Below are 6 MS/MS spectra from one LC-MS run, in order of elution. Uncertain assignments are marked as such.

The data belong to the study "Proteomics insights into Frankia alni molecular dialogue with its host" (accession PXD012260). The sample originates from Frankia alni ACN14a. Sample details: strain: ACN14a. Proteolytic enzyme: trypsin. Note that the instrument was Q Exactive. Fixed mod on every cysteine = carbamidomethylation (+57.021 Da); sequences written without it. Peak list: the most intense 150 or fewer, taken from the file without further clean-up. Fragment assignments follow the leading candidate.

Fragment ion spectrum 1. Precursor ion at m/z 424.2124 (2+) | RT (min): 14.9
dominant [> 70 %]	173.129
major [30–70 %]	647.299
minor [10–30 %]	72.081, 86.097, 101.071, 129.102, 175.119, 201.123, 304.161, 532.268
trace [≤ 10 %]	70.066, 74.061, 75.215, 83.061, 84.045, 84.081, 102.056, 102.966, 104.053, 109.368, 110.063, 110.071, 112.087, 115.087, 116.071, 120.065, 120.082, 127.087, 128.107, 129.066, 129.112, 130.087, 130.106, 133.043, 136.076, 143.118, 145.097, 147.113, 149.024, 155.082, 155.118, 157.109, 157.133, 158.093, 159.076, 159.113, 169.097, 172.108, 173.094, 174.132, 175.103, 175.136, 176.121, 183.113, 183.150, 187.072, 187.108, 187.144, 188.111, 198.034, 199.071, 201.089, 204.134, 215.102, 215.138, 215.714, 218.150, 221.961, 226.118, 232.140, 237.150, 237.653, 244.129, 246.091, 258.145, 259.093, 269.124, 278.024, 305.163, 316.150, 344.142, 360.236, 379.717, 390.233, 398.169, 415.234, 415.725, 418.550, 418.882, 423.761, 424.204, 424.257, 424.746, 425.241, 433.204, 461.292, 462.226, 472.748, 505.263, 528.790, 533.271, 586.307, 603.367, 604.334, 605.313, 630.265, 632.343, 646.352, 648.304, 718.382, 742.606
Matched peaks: no ion series assigned
Top candidate: no reliable match

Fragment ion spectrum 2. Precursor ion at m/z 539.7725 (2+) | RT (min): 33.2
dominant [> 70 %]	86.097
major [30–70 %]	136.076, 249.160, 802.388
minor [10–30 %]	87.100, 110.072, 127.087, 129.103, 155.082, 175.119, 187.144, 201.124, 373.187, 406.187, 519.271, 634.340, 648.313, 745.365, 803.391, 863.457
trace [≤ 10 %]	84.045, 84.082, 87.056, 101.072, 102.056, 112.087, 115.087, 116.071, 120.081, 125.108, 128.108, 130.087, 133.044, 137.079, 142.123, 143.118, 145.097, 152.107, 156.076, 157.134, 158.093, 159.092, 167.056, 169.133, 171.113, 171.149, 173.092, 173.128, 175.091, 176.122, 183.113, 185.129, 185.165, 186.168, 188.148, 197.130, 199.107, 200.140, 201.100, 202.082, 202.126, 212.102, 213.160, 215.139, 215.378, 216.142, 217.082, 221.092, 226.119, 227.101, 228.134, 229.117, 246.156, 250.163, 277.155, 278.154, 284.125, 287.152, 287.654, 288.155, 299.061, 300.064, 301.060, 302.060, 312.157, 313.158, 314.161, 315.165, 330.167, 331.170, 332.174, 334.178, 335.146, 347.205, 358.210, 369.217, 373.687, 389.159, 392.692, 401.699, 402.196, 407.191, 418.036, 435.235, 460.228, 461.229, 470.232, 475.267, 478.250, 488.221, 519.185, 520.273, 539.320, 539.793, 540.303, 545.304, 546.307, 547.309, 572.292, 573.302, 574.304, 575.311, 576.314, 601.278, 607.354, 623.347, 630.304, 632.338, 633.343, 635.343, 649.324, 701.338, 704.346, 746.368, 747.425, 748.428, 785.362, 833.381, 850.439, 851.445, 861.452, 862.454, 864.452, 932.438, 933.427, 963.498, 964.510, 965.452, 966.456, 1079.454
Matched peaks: no ion series assigned
Top candidate: unknown

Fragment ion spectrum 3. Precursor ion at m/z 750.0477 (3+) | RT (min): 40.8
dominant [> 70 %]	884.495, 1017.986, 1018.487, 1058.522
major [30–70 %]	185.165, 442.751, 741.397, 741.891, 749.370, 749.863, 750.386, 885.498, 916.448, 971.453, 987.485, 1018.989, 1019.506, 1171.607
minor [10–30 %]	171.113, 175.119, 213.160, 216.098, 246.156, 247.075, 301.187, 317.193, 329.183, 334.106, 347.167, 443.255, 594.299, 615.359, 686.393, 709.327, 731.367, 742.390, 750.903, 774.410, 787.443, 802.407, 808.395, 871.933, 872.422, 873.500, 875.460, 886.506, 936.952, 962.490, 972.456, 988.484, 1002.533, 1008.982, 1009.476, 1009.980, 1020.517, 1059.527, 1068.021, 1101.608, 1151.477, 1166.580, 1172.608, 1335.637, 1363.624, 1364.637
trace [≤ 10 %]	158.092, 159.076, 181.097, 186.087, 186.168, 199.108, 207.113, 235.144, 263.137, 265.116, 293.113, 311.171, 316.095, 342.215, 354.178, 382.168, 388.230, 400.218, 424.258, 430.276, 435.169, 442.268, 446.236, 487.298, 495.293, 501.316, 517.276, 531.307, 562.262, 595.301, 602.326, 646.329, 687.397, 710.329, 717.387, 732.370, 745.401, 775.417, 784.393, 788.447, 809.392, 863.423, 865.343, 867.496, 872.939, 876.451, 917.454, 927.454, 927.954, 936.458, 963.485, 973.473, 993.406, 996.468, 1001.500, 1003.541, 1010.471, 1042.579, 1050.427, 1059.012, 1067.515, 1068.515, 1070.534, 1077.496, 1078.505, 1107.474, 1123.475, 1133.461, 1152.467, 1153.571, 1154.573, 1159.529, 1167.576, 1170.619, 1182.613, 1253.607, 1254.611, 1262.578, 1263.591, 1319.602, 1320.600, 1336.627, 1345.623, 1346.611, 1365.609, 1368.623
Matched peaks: no ion series assigned
Top candidate: no reliable match
Part of the spectrum fits: MDSFGSTGSLAVGDR (2+, m/z 750.34): 175.119 [y1], 247.075 [b2], 334.106 [b3], 347.167 [y3], 446.236 [y4], 517.276 [y5], 717.387 [y7], 774.410 [y8], 875.460 [y9], 962.490 [y10], 1019.506 [y11], 1166.580 [y12], 1253.607 [y13]

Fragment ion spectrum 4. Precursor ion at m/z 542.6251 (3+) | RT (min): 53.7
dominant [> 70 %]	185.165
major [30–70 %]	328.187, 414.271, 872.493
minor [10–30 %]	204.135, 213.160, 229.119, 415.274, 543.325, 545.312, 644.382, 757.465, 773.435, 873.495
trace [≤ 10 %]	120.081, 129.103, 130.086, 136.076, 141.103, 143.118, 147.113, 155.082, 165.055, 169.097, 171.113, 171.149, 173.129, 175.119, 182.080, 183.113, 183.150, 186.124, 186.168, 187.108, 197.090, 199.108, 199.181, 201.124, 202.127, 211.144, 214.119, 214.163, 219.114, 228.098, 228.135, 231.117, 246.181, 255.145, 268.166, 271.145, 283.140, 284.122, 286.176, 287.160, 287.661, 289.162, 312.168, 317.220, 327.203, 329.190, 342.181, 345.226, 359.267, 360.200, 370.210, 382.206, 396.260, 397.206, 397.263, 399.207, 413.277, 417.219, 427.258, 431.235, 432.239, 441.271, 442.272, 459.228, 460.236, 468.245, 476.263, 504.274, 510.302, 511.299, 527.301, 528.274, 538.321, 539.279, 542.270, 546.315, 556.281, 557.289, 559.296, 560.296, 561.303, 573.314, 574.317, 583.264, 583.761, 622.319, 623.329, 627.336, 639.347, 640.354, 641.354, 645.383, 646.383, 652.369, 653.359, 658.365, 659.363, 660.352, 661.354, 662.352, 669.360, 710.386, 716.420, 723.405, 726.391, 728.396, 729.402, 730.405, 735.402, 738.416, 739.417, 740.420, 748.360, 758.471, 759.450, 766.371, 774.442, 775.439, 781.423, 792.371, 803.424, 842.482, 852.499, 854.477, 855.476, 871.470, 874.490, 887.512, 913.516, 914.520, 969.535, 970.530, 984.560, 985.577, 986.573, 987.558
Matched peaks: 289.162 [y3 +GRG], 360.200 [y4 +A], 431.235 [y5 +A], 559.296 [y6 +Q], 658.365 [y7 +V], 729.402 [y8 +A], 842.482 [y9 +I], 913.516 [y10 +A], 984.560 [y11 +A], 228.098 [b3-H2O], 766.371 [b9-H2O], 432.239 [y5 isotope], 560.296 [y6 isotope], 659.363 [y7 isotope], 730.405 [y8 isotope], 914.520 [y10 isotope]
Top candidate: GSTPGELAAIAVQAAGRG (confidence 90%)
PTMs: none; Chemical formula: C68H116N22O24; Monoisotopic mass: 1624.8533 Da; Share of listed intensity explained: 6%; Cleavages seen: 9 of 17; Protein match: Amidohydrolase-related domain-containing protein (FRAAL3482, Q0RK34); Residues whose order the peaks leave open: G1-L7, G16-G18
Apparently also in the isolation window: VIDLVMPIGK (2+, m/z 542.83): 147.113 [y1], 204.135 [y2], 213.160 [b2], 317.220 [y3], 328.187 [b3], 414.271 [y4], 441.271 [b4], 545.312 [y5], 644.382 [y6], 757.465 [y7], 872.493 [y8], 985.577 [y9]

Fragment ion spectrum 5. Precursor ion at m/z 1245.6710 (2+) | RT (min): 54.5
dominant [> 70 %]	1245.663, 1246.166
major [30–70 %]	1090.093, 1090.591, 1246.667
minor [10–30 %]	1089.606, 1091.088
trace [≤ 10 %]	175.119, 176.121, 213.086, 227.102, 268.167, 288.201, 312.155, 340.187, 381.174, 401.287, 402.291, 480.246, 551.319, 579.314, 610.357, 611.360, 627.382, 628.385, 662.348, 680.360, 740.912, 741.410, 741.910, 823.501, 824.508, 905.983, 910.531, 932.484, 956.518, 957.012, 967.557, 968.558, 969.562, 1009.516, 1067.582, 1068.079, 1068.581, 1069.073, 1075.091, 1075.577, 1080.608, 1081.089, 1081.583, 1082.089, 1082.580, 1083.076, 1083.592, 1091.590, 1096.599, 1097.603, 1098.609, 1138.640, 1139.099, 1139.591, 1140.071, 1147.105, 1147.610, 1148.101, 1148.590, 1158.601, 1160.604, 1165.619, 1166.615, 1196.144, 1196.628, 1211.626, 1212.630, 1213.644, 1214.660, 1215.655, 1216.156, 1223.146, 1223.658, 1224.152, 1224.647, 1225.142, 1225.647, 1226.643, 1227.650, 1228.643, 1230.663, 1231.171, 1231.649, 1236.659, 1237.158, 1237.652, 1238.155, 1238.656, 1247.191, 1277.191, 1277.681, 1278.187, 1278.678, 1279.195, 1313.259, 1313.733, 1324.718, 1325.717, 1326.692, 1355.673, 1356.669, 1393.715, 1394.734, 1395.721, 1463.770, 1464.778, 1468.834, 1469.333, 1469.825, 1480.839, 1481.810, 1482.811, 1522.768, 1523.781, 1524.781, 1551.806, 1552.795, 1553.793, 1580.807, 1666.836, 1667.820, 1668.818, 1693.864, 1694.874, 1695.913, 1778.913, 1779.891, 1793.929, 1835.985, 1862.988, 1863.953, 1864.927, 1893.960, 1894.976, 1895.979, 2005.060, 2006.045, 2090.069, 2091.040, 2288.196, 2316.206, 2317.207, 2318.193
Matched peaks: no ion series assigned
Top candidate: no peptide assigned

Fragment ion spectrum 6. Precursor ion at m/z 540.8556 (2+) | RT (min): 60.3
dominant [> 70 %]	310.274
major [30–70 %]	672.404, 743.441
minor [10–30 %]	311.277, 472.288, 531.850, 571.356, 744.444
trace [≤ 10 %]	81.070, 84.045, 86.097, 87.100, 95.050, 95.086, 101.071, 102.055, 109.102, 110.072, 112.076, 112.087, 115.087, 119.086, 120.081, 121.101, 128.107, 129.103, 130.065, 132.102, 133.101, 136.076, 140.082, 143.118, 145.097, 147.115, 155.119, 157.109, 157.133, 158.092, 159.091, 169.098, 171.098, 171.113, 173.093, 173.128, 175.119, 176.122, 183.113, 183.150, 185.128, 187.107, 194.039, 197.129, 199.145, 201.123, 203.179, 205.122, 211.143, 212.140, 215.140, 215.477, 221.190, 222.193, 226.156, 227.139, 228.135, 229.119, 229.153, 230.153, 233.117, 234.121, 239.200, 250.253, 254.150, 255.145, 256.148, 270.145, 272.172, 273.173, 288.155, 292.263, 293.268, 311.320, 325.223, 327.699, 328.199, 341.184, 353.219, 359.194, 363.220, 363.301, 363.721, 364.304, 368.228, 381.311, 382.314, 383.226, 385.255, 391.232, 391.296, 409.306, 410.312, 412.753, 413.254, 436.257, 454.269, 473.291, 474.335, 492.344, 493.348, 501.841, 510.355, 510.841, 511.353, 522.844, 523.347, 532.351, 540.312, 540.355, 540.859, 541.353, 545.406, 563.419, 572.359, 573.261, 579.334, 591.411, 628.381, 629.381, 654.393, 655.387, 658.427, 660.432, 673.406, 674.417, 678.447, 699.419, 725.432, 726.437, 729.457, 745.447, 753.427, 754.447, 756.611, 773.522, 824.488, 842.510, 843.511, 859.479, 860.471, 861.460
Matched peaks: no ion series assigned
Top candidate: none found